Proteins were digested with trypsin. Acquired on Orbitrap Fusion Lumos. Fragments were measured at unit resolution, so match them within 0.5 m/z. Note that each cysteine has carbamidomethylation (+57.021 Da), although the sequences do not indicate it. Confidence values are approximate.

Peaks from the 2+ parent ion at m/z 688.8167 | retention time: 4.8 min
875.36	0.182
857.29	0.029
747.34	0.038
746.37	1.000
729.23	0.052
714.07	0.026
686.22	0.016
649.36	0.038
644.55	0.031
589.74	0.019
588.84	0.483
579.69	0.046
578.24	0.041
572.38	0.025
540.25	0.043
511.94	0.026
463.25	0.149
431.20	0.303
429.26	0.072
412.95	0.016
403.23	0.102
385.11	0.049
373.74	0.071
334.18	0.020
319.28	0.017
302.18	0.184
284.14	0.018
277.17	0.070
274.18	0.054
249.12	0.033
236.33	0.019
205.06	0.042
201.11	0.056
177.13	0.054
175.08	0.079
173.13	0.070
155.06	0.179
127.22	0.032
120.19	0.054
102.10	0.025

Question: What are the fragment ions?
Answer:
- y1 +R, 175.08
- y3 +CK, 463.25
- y4 +D, 578.24
- y5 +A, 649.36
- y6 +P, 746.37
- y6(2+), 373.74
- y7 +E, 875.36
- y8(2+) +F, 511.94
- y9(2+) +G, 540.25
- y10(2+) +P, 588.84
- b2 +AE, 201.11
- a2, 173.13
- F immonium, 120.19
- y6 M+1, 747.34

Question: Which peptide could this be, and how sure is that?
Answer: AEPGFEPADCKR
Confidence in the match: confident